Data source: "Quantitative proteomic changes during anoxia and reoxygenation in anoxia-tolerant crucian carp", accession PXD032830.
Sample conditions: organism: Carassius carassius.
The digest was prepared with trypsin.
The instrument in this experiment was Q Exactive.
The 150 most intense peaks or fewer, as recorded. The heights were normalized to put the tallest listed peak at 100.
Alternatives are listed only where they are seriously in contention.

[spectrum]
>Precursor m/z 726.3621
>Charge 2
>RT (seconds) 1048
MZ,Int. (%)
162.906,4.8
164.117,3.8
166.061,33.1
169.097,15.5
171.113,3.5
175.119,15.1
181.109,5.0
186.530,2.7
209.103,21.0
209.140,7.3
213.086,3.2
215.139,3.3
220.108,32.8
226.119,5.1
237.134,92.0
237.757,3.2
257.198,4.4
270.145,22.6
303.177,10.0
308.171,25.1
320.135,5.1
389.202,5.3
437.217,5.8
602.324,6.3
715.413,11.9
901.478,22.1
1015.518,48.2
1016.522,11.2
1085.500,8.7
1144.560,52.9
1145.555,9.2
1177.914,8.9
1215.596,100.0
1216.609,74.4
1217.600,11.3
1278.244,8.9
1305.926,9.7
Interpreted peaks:
175.119 y1 +R
303.177 y3 +GA
602.324 y6 +VAE
715.413 y7 +L
901.478 y9 +GE
1015.518 y10 +N
1144.560 y11 +E
1215.596 y12 +A
237.134 b2 +VH
308.171 b3 +A
437.217 b4 +E
209.140 a2
171.113 internal VA
181.109 internal HA-CO
209.103 internal HA
1016.522 y10 isotope
1145.555 y11 isotope
1216.609 y12 isotope
Best match: VHAENGELVAEGAR (confidence 0.99)
Modifications: none
Chemical formula: C60H98N20O22
Precursor error: -4.7 ppm
Share of listed intensity explained: 73%
Backbone bonds with an ion: 8 of 13
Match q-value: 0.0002